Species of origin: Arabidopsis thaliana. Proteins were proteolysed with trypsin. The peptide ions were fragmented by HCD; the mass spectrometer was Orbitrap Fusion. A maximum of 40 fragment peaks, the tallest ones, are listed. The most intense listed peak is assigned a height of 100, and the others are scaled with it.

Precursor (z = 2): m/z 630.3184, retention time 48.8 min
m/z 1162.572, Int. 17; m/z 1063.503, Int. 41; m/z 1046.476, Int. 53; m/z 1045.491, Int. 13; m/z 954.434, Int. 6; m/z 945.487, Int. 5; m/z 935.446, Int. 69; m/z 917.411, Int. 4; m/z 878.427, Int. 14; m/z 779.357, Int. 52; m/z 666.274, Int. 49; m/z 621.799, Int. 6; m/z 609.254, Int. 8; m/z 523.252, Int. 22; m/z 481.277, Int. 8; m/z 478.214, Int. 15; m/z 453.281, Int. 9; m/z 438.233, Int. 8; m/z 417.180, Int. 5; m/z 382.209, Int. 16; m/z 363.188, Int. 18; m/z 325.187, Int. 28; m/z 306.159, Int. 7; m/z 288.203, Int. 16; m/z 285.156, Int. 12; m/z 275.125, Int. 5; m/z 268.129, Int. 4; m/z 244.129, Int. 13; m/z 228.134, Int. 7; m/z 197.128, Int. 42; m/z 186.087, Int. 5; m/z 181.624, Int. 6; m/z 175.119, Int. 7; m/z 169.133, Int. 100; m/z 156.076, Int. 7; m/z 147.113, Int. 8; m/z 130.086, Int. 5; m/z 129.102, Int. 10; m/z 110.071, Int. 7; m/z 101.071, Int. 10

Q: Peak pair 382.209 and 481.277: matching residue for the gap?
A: The two peaks differ by 99.068; this matches valine (V), residue mass 99.068.

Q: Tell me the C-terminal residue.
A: The residue is lysine (K).

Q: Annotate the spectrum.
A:
- Imm-Q, 101.071
- y1-H2O, 129.102
- y1-NH3, 130.086
- y1, 147.113
- a2, 169.133
- internal QG, 186.087
- b2, 197.128
- internal VQ, 228.134
- internal VQG, 285.156
- b3, 325.187
- y3, 363.188
- b4, 382.209
- internal LGMD, 417.180
- a5, 453.281
- y4, 478.214
- b5, 481.277
- y10-H2O^2, 523.252
- y5, 609.254
- precursor-NH3^2, 621.799
- y6, 666.274
- y7, 779.357
- y8, 878.427
- y9, 935.446
- y10-H2O, 1045.491
- y10-NH3, 1046.476
- y10, 1063.503
- y11, 1162.572

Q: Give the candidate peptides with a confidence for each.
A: PVQGVLGMDSEK
Estimated confidence: 0.99

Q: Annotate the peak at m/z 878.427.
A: Ion: y8. m/z: 878.427. Corresponds to the last 8 residues (VLGMDSEK), charge 1+.

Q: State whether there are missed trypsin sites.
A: Missed sites: 0.

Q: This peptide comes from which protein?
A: P-loop containing nucleoside triphosphate hydrolases superfamily protein (MEE13.8, F4K1G7), residues 245 to 256 (shared; other genes: 2).

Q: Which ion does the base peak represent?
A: What appears at m/z 169.133 is a2, namely the first 2 residues (PV), charge 1+, minus CO.